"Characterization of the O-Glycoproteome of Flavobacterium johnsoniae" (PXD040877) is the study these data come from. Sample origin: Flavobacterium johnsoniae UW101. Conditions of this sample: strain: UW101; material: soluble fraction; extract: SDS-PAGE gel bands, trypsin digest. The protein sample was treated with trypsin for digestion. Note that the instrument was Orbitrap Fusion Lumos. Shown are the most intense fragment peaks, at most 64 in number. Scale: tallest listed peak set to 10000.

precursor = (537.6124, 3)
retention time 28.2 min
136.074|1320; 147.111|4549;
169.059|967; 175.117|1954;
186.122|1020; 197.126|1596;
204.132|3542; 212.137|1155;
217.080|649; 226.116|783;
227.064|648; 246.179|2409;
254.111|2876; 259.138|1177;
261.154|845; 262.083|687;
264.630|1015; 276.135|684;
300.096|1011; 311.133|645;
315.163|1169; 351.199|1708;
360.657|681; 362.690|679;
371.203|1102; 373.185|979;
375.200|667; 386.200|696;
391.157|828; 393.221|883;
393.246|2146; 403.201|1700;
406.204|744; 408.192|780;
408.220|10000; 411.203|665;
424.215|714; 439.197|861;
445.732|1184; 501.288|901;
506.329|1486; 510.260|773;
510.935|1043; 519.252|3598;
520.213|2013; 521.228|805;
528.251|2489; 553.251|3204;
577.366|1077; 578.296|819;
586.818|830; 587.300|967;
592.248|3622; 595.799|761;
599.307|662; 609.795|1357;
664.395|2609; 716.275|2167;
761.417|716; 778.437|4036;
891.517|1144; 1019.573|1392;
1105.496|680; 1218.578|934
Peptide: M(ox)KYH(ox)QINSALFVK
Estimated confidence: strong, 90%
Chemical formula: C73H115N19O20S | Calculated mass: 1609.8286 Da | Precursor error: -8.2 ppm | Backbone bonds with an ion: 11 of 12 | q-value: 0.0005 | Protein match: Xaa-Pro aminopeptidase (Fjoh_0688, A5FM47) | Measured neutral mass: 1609.815 Da | Residues the ladder does not order: M1-K2
Fragment matches: {"136.074": "imm Y", "147.111": "y(1)", "197.126": "y(3)^2", "212.137": "b(2)-CH4SO", "246.179": "y(2)", "276.135": "b(2)", "315.163": "internal-INS", "360.657": "b(5)^2", "375.200": "b(3)-CH4SO", "386.200": "internal-INSA", "393.246": "y(3)", "408.192": "b(6)-H2O^2", "411.203": "a(3)", "439.197": "b(3)", "501.288": "y(9)-H2O^2", "506.329": "y(4)", "528.251": "b(4)-CH4SO", "553.251": "b(9)^2", "577.366": "y(5)", "586.818": "y(10)^2", "592.248": "b(4)", "609.795": "b(10)^2", "664.395": "y(6)", "761.417": "y(7)-NH3", "778.437": "y(7)", "891.517": "y(8)", "1019.573": "y(9)", "1105.496": "b(9)", "1218.578": "b(10)"}